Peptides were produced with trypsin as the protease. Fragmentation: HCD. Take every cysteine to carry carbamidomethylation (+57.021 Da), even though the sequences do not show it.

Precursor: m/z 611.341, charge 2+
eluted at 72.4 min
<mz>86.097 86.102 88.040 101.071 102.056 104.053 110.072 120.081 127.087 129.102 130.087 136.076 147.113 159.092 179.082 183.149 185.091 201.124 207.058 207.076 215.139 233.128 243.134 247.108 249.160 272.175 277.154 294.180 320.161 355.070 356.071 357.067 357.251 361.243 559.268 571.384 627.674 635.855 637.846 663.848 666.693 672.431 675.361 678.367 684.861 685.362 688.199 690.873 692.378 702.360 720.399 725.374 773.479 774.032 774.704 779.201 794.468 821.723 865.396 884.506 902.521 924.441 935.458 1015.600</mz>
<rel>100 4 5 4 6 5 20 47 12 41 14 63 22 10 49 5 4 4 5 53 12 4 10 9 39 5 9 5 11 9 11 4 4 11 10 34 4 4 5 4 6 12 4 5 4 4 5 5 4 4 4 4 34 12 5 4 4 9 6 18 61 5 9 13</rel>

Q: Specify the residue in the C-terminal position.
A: Lysine [K].

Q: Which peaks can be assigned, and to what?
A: {"y1+": 147.113, "y3+": 361.243, "y5+": 571.384, "y6+": 672.431, "y7+": 773.479, "y8+": 902.521, "y9+": 1015.600, "b1+": 207.076, "b2+": 320.161, "y1-H2O+": 129.102, "y1-NH3+": 130.087, "y8-H2O+": 884.506, "a1+": 179.082, "internal-LT": 215.139, "internal-IE": 243.134, "immonium L/I": 86.097, "immonium E": 102.056, "immonium Y": 136.076}

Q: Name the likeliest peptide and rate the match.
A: [Carbamyl]-YIETTPLTIK
Conf.: high, 99%